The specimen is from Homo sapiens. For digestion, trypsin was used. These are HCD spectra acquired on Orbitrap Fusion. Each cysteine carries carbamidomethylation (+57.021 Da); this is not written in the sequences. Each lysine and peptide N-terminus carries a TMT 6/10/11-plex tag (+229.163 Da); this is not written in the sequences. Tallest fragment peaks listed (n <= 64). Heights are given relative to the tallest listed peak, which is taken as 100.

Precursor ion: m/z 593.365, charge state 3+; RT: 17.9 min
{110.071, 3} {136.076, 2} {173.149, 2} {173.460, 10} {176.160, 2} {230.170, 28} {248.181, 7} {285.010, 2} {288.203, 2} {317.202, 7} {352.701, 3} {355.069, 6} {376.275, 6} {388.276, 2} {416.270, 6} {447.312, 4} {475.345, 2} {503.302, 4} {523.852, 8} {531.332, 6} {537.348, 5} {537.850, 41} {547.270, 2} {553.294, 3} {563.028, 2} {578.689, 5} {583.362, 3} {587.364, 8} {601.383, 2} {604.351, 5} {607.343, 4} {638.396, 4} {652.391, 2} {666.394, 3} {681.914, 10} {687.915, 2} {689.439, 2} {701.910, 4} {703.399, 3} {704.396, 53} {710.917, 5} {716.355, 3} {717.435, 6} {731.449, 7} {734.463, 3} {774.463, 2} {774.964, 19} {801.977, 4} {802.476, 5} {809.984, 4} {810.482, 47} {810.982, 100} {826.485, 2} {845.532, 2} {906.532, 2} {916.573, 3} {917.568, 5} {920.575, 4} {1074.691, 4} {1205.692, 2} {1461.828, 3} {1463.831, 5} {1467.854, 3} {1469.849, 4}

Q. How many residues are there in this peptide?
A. Peptide length = 10 residues.

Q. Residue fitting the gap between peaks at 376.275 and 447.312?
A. A gap of 71.037 fits alanine (A), residue mass 71.037.

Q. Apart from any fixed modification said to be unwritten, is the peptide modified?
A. None to report.

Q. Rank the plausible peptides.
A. SVSTLKPCAK (prob. 0.99)

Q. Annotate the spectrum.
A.
- 704.396: y_4
- 537.850: b_6²⁺
- 230.170: whole tag
- 681.914: y_8²⁺
- 587.364: prec-H2O³⁺
- 317.202: b_1
- 731.449: y_9²⁺
- 531.332: y_5²⁺
- 376.275: y_1
- 416.270: b_2
- 717.435: b_5
- 604.351: b_4
- 638.396: y_7²⁺
- 447.312: y_2
- 1074.691: b_6
- 701.910: b_9²⁺
- 607.343: y_3
- 503.302: b_3
- 352.701: y_4²⁺
- 666.394: b_8²⁺
- 689.439: a_5
- 388.276: a_2

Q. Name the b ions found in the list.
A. b1, b2, b3, b4, b5, b6, b8 and b9.